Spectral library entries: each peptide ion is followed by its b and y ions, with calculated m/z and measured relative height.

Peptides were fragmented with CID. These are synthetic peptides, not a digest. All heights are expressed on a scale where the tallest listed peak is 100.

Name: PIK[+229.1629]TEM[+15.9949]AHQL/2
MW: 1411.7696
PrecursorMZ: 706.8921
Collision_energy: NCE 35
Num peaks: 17
260.160 2 y(2)
397.219 6 y(3)
468.257 1 y(4)
508.786 1 b(7)^2
568.402 9 b(3)
577.315 46 b(8)^2
601.824 9 y(8)^2
615.292 4 y(5)
641.345 100 b(9)^2
658.366 2 y(9)^2
669.450 3 b(4)
744.334 1 y(6)
798.492 6 b(5)
845.382 4 y(7)
945.528 4 b(6)
1016.565 10 b(7)
1153.624 7 b(8)

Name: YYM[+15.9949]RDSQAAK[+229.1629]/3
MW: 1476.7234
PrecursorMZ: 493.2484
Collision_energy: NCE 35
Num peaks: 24
224.160 3 y(2)^2
259.679 3 y(3)^2
315.639 2 b(4)^2
323.708 6 y(4)^2
327.134 10 b(2)
367.224 4 y(5)^2
373.152 5 b(5)^2
376.276 77 y(1)
416.668 6 b(6)^2
424.737 9 y(6)^2
447.313 100 y(2)
474.169 7 b(3)
480.698 61 b(7)^2
502.788 30 y(7)^2
516.216 43 b(8)^2
518.350 83 y(3)
551.735 32 b(9)^2
576.306 89 y(8)^2
630.270 6 b(4)
646.409 4 y(4)
657.837 18 y(9)^2
745.297 6 b(5)
832.329 6 b(6)
960.388 4 b(7)

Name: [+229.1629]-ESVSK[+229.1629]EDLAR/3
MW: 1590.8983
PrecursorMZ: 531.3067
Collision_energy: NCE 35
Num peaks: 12
175.119 6 y(1)
359.240 31 y(3)
446.245 2 b(2)
474.267 4 y(4)
495.305 3 b(5)^2
524.303 2 y(7)^2
545.313 2 b(3)
559.827 7 b(6)^2
573.838 1 y(8)^2
617.354 100 y(9)^2
673.882 16 b(8)^2
709.401 23 b(9)^2

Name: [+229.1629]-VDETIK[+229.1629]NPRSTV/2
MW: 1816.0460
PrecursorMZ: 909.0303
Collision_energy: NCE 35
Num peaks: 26
329.239 6 b(1)
444.266 43 b(2)
462.267 2 y(4)
515.814 2 y(7)^2
559.320 25 y(5)
572.356 3 y(8)^2
573.308 21 b(3)
622.880 15 y(9)^2
629.874 15 b(7)^2
673.363 16 y(6)
674.356 15 b(4)
678.400 9 b(8)^2
687.401 100 y(10)^2
744.915 9 y(11)^2
756.451 17 b(9)^2
787.440 9 b(5)
799.967 4 b(10)^2
850.491 11 b(11)^2
1030.621 19 y(7)
1143.705 11 y(8)
1144.698 22 b(6)
1244.752 19 y(9)
1258.741 28 b(7)
1355.793 5 b(8)
1373.795 36 y(10)
1488.822 16 y(11)

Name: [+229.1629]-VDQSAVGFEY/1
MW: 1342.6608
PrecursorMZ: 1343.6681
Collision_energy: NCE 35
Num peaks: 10
444.266 31 b(2)
572.324 15 b(3)
659.356 27 b(4)
730.393 58 b(5)
829.462 76 b(6)
886.483 40 b(7)
900.410 2 y(8)
1015.437 2 y(9)
1033.552 55 b(8)
1162.594 100 b(9)

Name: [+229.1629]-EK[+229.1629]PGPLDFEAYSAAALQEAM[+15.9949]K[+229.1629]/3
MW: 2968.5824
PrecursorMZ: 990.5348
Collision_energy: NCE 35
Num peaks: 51
359.213 1 b(1)
376.276 12 y(1)
435.776 1 b(4)^2
482.770 1 y(6)^2
523.311 11 y(2)
540.845 2 b(6)^2
553.807 1 y(8)^2
594.348 19 y(3)
598.358 41 b(7)^2
671.892 6 b(8)^2
714.374 2 y(11)^2
716.471 10 b(2)
723.391 39 y(4)
736.414 18 b(9)^2
771.932 37 b(10)^2
813.523 1 b(3)
851.449 48 y(5)
853.464 46 b(11)^2
870.545 2 b(4)
887.948 15 y(14)^2
896.980 41 b(12)^2
932.498 53 b(13)^2
945.461 1 y(15)^2
964.534 38 y(6)
967.598 100 b(5)
1003.535 82 b(15)^2
1035.571 32 y(7)
1050.530 2 y(17)^2
1060.077 96 b(16)^2
1080.682 1 b(6)
1106.608 20 y(8)
1124.107 69 b(17)^2
1127.567 4 y(19)^2
1177.645 10 y(9)
1188.628 34 b(18)^2
1195.709 5 b(7)
1224.147 39 b(19)^2
1264.677 11 y(10)
1297.664 25 b(20)^2
1306.196 8 y(20)^2
1342.777 2 b(8)
1427.740 3 y(11)
1471.820 4 b(9)
1498.777 3 y(12)
1542.857 3 b(10)
1627.820 1 y(13)
1705.920 3 b(11)
1774.888 4 y(14)
1792.952 1 b(12)
1863.989 1 b(13)
1935.026 1 b(14)

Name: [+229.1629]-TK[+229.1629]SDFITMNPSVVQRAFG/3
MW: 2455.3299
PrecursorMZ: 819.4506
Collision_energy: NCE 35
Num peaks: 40
331.218 1 b(1)
344.742 2 b(2)^2
445.771 61 b(4)^2
450.246 3 y(4)
480.767 6 y(9)^2
519.305 13 b(5)^2
575.847 25 b(6)^2
578.305 5 y(5)
603.308 2 y(11)^2
626.371 35 b(7)^2
653.832 2 y(12)^2
677.373 17 y(6)
688.476 6 b(2)
691.891 16 b(8)^2
710.374 4 y(13)^2
748.913 100 b(9)^2
775.508 7 b(3)
776.441 15 y(7)
783.909 5 y(14)^2
797.439 10 b(10)^2
840.955 6 b(11)^2
863.473 9 y(8)
884.938 2 y(16)^2
890.535 9 b(4)
940.024 4 b(13)^2
960.526 60 y(9)
1004.053 3 b(14)^2
1037.603 4 b(5)
1063.567 2 y(17)^2
1074.569 21 y(10)
1082.103 2 b(15)^2
1117.622 2 b(16)^2
1150.687 23 b(6)
1205.609 8 y(11)
1251.735 2 b(7)
1306.657 9 y(12)
1382.775 2 b(8)
1419.741 1 y(13)
1496.818 2 b(9)
1566.810 8 y(14)

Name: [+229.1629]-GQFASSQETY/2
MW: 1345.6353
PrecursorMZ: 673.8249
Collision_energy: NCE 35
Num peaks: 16
283.129 54 y(2)
287.192 8 b(1)
412.171 15 y(3)
415.250 23 b(2)
540.230 31 y(4)
562.319 31 b(3)
627.262 46 y(5)
633.356 77 b(4)
714.294 46 y(6)
720.388 62 b(5)
785.331 15 y(7)
807.420 62 b(6)
932.400 23 y(8)
935.478 69 b(7)
1064.521 100 b(8)
1165.569 15 b(9)

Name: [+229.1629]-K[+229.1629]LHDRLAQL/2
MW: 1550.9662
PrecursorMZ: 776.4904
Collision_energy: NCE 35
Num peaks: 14
476.803 18 b(4)^2
554.853 16 b(5)^2
587.428 23 b(1)
600.383 97 y(5)
611.395 13 b(6)^2
646.914 27 b(7)^2
700.512 16 b(2)
710.943 100 b(8)^2
715.410 10 y(6)
837.571 8 b(3)
852.469 13 y(7)
952.598 100 b(4)
965.553 21 y(8)
1292.820 3 b(7)

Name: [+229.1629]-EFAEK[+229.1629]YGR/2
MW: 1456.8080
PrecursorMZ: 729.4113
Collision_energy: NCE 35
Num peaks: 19
232.140 3 y(2)
359.213 40 b(1)
376.734 14 y(4)^2
395.204 10 y(3)
476.774 12 y(6)^2
506.281 25 b(2)
532.313 18 b(5)^2
550.309 100 y(7)^2
577.318 23 b(3)
613.845 22 b(6)^2
642.355 54 b(7)^2
706.361 88 b(4)
752.462 70 y(4)
881.504 14 y(5)
952.541 30 y(6)
1063.619 11 b(5)
1099.610 50 y(7)
1226.682 7 b(6)
1283.704 37 b(7)

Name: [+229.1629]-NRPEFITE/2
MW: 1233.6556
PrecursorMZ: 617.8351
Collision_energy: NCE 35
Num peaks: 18
249.108 14 y(2)
344.213 8 b(1)
362.192 2 y(3)
363.708 47 b(4)^2
437.243 34 b(5)^2
446.232 4 y(7)^2
493.785 45 b(6)^2
500.314 17 b(2)
509.261 3 y(4)
544.309 100 b(7)^2
597.367 13 b(3)
638.303 1 y(5)
726.410 8 b(4)
735.356 8 y(6)
873.478 10 b(5)
891.457 3 y(7)
986.562 19 b(6)
1087.610 2 b(7)

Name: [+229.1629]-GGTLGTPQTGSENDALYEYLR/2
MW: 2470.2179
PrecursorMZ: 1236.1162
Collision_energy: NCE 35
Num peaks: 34
445.261 13 b(3)
451.266 7 y(3)
558.345 14 b(4)
580.309 5 y(4)
615.366 26 b(5)
686.823 1 y(11)^2
715.333 5 y(12)^2
716.414 51 b(6)
743.372 8 y(5)
829.886 2 y(14)^2
856.456 8 y(6)
878.413 2 y(15)^2
927.493 100 y(7)
928.937 1 y(16)^2
941.525 13 b(8)
1013.989 3 y(18)^2
1042.573 16 b(9)
1064.513 1 y(19)^2
1099.594 7 b(10)
1156.563 17 y(9)
1186.627 8 b(11)
1285.606 4 y(10)
1315.669 9 b(12)
1372.638 6 y(11)
1429.712 25 b(13)
1530.707 14 y(13)
1544.739 57 b(14)
1615.776 8 b(15)
1658.766 2 y(14)
1728.860 7 b(16)
1755.818 87 y(15)
1856.866 6 y(16)
1891.923 6 b(17)
1913.888 17 y(17)

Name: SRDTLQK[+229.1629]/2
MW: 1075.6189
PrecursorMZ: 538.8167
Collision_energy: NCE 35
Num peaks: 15
230.611 48 b(4)^2
244.140 26 b(2)
287.153 6 b(5)^2
359.167 48 b(3)
359.737 10 y(4)^2
376.276 100 y(1)
417.250 6 y(5)^2
460.215 29 b(4)
495.301 58 y(6)^2
504.334 84 y(2)
573.299 13 b(5)
617.418 45 y(3)
701.358 42 b(6)
718.466 65 y(4)
833.493 58 y(5)